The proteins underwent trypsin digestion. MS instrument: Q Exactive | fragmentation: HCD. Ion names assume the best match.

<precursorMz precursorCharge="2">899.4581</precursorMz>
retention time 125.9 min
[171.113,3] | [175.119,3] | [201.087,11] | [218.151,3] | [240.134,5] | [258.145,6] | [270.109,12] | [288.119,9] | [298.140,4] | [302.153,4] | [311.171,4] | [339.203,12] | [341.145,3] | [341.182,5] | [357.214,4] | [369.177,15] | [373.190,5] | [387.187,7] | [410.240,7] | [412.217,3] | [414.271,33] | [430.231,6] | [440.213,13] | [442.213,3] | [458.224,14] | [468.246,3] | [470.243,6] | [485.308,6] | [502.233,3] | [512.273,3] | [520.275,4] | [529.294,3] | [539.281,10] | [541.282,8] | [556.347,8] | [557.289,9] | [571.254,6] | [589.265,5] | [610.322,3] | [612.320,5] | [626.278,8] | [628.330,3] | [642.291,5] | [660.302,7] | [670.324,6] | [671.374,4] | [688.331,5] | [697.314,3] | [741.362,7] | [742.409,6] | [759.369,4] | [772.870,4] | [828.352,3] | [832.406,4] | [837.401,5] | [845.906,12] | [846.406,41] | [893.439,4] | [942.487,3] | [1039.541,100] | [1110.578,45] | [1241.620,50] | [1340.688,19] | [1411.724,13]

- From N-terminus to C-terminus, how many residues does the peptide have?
  It contains 19 residues.

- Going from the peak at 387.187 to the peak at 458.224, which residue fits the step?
  Subtraction gives 71.037, which matches the residue mass of alanine (A) (71.037).

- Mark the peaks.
  171.11: int(VA); 201.09: b2; 218.15: y2; 240.13: int(APA); 258.15: int(SVA); 270.11: b3-18; 288.12: b3; 298.14: int(PAE); 302.15: int(AVM); 339.20: int(AAPV); 357.21: int(SVAV); 369.18: b4-18; 373.19: int(AVMA); 387.19: b4; 414.27: y4; 430.23: a5; 440.21: b5-18; 458.22: b5; 485.31: y5; 520.28: y11^2; 529.29: a6; 539.28: b6-18; 556.35: y6; 557.29: b6; 670.32: b7-18; 671.37: y7; 688.33: b7; 741.36: b8-18; 742.41: y8; 759.37: b8; 942.49: y10; 1039.54: y11; 1110.58: y12; 1241.62: y13; 1340.69: y14; 1411.72: y15

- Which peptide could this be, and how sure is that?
  #1 AESVAVMAPAEADAAPVAK (almost certain, 99%)